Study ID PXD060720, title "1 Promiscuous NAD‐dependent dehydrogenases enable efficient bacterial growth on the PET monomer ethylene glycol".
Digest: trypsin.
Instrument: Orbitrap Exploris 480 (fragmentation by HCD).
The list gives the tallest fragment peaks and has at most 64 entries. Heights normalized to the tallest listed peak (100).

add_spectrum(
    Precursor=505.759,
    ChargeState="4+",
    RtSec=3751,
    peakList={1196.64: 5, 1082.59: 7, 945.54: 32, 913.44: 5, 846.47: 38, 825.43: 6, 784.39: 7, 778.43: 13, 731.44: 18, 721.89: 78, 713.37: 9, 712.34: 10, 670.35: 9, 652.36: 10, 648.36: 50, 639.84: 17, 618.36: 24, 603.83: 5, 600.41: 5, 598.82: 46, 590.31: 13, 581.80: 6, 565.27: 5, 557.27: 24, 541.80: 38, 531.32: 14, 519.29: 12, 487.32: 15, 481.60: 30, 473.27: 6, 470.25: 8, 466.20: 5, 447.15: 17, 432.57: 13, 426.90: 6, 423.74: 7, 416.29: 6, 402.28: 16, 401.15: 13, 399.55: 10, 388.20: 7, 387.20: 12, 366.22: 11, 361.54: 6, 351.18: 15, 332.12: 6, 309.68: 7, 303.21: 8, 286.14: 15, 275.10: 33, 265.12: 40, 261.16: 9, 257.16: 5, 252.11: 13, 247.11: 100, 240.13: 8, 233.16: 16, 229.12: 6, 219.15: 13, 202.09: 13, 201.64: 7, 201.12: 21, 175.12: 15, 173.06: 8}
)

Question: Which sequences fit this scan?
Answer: {"EYGDLFVNHVDLSEVKR": "high"}

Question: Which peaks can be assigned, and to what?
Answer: 175.12 = y1, 303.21 = y2, 402.28 = y3, 201.64 = y3^2, 531.32 = y4, 618.36 = y5, 309.68 = y5^2, 731.44 = y6, 366.22 = y6^2, 846.47 = y7, 423.74 = y7^2, 945.54 = y8, 473.27 = y8^2, 1082.59 = y9, 541.80 = y9^2, 361.54 = y9^3, 1196.64 = y10, 598.82 = y10^2, 399.55 = y10^3, 648.36 = y11^2, 432.57 = y11^3, 721.89 = y12^2, 481.60 = y12^3, 778.43 = y13^2, 519.29 = y13^3, 257.16 = y4-18^2, 590.31 = y10-17^2, 639.84 = y11-17^2, 713.37 = y12-17^2, 275.10 = b2-18, 332.12 = b3-18, 447.15 = b4-18, 265.12 = a2, 173.06 = int GD, 201.12 = int LS, 229.12 = int DL, 233.16 = int LF-28, 252.11 = int NH, 261.16 = int LF, 286.14 = int GDL, 351.18 = int VNH, 466.20 = int NHVD
Probable second peptide in the scan: RVDGELNEIAGIVK, 3+, precursor 504.95. Ions: 416.29 = y4, 487.32 = y5, 557.27 = b5, 600.41 = y6, 784.39 = b7, 913.44 = b8